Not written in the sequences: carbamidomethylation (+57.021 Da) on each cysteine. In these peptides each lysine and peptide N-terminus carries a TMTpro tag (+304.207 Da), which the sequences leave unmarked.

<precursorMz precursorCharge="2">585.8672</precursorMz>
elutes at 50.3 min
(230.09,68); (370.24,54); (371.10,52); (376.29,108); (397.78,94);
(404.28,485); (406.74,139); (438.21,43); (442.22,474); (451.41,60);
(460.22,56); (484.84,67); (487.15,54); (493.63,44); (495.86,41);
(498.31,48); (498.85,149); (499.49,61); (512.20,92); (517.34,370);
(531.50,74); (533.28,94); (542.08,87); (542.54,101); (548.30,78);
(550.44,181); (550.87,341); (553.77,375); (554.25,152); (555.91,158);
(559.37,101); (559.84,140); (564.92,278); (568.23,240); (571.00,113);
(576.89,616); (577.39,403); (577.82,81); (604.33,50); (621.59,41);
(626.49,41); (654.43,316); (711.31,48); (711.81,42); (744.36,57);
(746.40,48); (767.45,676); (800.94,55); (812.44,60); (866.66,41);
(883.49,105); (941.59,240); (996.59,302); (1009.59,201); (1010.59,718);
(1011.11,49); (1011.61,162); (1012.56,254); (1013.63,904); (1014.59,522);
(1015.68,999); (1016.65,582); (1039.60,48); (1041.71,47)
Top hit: VLHSAALR, high, 99%
Modifications: only the fixed ones | Calculated mass: 1169.7205 Da | Matched intensity: 30% | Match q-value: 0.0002 | Observed mass: 1169.720 Da | Order not fixed by the main ion series: L2-A5
Fragment ions: a1 376.29, b1 404.28, b5^2 406.74, b6^2 442.22, b7^2 498.85, y5 or b2 517.34, p-18^2 576.89, a3 626.49, b3 or y6 654.43, y7 767.45, b5 812.44, b6 883.49, b7 996.59

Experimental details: Sample origin: Streptomyces formicae. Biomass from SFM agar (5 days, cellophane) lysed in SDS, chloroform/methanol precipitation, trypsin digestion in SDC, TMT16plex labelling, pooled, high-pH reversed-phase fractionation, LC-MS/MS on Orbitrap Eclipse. Recorded for this sample: material: whole-cell biomass; medium: SFM agar; time: 5 days growth. The protease used was trypsin. Note that the data were acquired on Orbitrap Eclipse with CID fragmentation. Fragment m/z values are accurate only to about 0.5.